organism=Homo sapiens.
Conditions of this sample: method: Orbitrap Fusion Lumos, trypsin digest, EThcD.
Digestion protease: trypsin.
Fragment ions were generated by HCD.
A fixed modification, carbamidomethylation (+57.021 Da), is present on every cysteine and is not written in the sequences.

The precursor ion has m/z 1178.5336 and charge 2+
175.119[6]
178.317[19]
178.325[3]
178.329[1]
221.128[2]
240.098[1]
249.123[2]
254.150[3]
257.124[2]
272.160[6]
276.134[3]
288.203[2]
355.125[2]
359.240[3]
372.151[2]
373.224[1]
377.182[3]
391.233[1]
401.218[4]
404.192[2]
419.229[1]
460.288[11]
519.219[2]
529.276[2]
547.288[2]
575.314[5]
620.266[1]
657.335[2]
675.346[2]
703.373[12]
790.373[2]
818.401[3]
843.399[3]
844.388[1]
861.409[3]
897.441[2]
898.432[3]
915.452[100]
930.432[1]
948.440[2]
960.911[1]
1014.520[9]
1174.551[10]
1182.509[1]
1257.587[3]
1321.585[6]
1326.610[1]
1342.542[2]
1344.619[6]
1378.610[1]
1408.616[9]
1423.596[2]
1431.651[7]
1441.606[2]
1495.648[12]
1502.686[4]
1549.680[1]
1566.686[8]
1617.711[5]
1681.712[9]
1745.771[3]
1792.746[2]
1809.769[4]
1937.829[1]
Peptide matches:
1) GLTFQQN[+0.9840]ASSM[+15.9949]CVPDQDTAIR (prob. 0.99)
Formula: C96H154N28O37S2
Calculated mass: 2355.0471 Da
Mass error: +2.3 ppm
Backbone bonds with an ion: 18 of 20
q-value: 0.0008
Measured neutral mass: 2355.053 Da
Order taken from the database: G1-T3
Fragment assignments:
- 175.119: y(1)
- 221.128: internal-TF-CO
- 249.123: internal-TF
- 254.150: b(3)-H2O
- 257.124: internal-QQ
- 272.160: b(3)
- 276.134: internal-FQ
- 288.203: y(2)
- 359.240: y(3)
- 372.151: internal-QQN[+0.9840]
- 377.182: internal-TFQ
- 391.233: a(4)
- 401.218: b(4)-H2O
- 404.192: internal-FQQ
- 419.229: b(4)
- 460.288: y(4)
- 519.219: internal-FQQN[+0.9840]
- 529.276: b(5)-H2O
- 547.288: b(5)
- 575.314: y(5)
- 657.335: b(6)-H2O
- 675.346: b(6)
- 703.373: y(6)
- 790.373: b(7)
- 818.401: y(7)
- 843.399: b(8)-H2O
- 844.388: b(8)-NH3
- 861.409: b(8)
- 897.441: y(8)-H2O
- 898.432: y(8)-NH3
- 915.452: y(8)
- 930.432: b(9)-H2O
- 948.440: b(9)
- 960.911: y(17)-NH3++
- 1014.520: y(9)
- 1174.551: y(10)
- 1182.509: b(11)
- 1257.587: y(11)-CH4SO
- 1321.585: y(11)
- 1342.542: b(12)
- 1344.619: y(12)-CH4SO
- 1408.616: y(12)
- 1423.596: b(13)-H2O
- 1431.651: y(13)-CH4SO
- 1441.606: b(13)
- 1495.648: y(13)
- 1502.686: y(14)-CH4SO
- 1566.686: y(14)
- 1617.711: y(15)-CH4SO
- 1681.712: y(15)
- 1745.771: y(16)-CH4SO
- 1792.746: y(16)-NH3
- 1809.769: y(16)
- 1937.829: y(17)